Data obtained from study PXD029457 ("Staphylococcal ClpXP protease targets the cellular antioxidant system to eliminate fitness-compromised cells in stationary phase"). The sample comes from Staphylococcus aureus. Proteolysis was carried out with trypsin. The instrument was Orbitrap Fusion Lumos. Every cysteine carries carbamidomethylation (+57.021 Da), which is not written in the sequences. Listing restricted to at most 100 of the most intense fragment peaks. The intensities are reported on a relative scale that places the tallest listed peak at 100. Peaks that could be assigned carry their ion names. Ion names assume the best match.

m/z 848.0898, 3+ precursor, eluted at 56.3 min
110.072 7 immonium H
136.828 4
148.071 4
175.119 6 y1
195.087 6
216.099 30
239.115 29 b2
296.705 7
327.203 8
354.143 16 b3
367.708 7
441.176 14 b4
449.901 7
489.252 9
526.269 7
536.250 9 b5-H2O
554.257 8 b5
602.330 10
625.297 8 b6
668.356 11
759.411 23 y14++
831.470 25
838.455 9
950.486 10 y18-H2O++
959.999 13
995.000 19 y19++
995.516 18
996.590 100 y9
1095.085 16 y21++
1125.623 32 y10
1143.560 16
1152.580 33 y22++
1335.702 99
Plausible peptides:
  THDSIAVGEDGPTHEPIEQLAGLR (strong)
Modifications: none
Molecular formula: C108H172N32O39
Monoisotopic mass: 2541.2459 Da
Error: +0.6 ppm
Bond coverage: 9 of 23
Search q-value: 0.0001
From protein: Transketolase (tkt, P66962)
Organism: Staphylococcus aureus